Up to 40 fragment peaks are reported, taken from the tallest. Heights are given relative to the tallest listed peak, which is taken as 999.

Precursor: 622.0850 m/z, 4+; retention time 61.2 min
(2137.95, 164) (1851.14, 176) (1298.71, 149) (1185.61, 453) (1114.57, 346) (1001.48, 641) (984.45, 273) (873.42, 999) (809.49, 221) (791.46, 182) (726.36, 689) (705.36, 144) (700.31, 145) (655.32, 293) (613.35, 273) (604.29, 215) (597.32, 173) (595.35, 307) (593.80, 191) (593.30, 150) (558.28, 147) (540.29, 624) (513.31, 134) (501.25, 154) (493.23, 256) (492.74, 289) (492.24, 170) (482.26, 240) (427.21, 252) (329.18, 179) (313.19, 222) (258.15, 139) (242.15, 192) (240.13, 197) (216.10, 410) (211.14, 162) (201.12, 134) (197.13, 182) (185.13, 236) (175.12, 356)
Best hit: EKELLPVYSQIALQFADLHDR
Est. probability: 0.99
Could also be: -
PTMs: none
Chemical formula: C113H177N29O34
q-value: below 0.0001
Residues the ladder does not order: E1-K2, E3-L5, P6-I11, H19-D20
Ions assigned: {"873.42": "y7", "726.36": "y6", "1001.48": "y8", "540.29": "y4", "1185.61": "y10", "216.10": "internal-SQ", "175.12": "y1", "1114.57": "y9", "595.35": "b5-H2O", "655.32": "y5", "492.74": "y8-NH3²⁺", "613.35": "b5", "984.45": "y8-NH3", "427.21": "y3", "482.26": "b4-H2O", "185.13": "internal-IA", "313.19": "internal-QIA", "240.13": "b2-H2O", "242.15": "internal-QI", "593.80": "y10²⁺ 13C", "197.13": "internal-PV", "791.46": "b7-H2O", "329.18": "internal-SQI", "492.24": "y8-H2O²⁺", "211.14": "internal-LP", "501.25": "y8²⁺", "593.30": "y10²⁺", "705.36": "y12-NH3²⁺", "258.15": "b2"}

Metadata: The sample comes from Fusarium graminearum. Experimental condition: extract: stress granule-enriched fraction. Digestion: trypsin. The data come from Q Exactive.